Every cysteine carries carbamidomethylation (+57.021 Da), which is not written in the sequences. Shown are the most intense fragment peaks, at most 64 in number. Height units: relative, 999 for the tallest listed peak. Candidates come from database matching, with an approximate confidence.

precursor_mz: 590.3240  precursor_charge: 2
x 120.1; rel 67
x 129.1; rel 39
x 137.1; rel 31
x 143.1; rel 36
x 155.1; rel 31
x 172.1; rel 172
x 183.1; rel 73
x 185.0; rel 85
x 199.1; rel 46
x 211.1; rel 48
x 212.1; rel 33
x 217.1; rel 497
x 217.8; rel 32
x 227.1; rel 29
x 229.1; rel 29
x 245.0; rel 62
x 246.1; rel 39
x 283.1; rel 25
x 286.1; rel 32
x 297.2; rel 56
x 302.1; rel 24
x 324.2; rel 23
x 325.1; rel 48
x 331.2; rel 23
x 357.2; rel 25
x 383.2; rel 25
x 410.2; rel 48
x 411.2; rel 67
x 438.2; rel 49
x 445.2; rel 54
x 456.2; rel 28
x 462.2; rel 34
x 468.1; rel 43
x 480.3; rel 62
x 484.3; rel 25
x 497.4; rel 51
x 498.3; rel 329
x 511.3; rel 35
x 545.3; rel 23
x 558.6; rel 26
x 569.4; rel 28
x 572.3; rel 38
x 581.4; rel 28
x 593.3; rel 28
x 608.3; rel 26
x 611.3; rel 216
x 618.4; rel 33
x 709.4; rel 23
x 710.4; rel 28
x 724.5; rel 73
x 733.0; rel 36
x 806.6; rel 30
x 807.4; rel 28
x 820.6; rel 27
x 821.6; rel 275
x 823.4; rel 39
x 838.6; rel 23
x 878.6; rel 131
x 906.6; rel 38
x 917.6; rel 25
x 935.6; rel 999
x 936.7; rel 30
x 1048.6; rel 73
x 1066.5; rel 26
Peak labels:
185.0 y1
498.3 y4
611.3 y5
724.5 y6
821.6 y7
878.6 y8
935.6 y9
1048.6 y10
245.0 b2
302.1 b3
456.2 b5
569.4 b6
383.2 y3-H2O
480.3 y4-H2O
593.3 y5-H2O
917.6 y9-H2O
227.1 b2-H2O
438.2 b5-H2O
217.1 a2
331.2 a4
936.7 y9 13C
Potential peptides:
1. MIGGPILPSER[Label:13C(6)15N(4)] | firm
Modified residues: a heavy SILAC label on R11
Elemental formula: C45[13C]6H88N10[15N]4O15S
Calculated mass: 1178.6357 Da
Error: -1.9 ppm
Share of listed intensity explained: 64%
Cleavages seen: 8 of 10
Organism: Homo sapiens

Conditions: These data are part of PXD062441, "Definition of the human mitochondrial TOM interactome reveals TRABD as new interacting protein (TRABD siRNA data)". The sample under study is from Homo sapiens. Sample conditions: strain: HEK293 Flp-In T-REx; material: whole cell lysate; medium: SILAC DMEM high glucose with 10% dialyzed FBS; time: 72 h after siRNA transfection; silac mix: TRABD siRNA versus non-targeting siRNA. Proteins were subjected to digestion with trypsin. Spectra were recorded on Orbitrap Ascend using HCD fragmentation. Fragment tolerance: 0.5 m/z.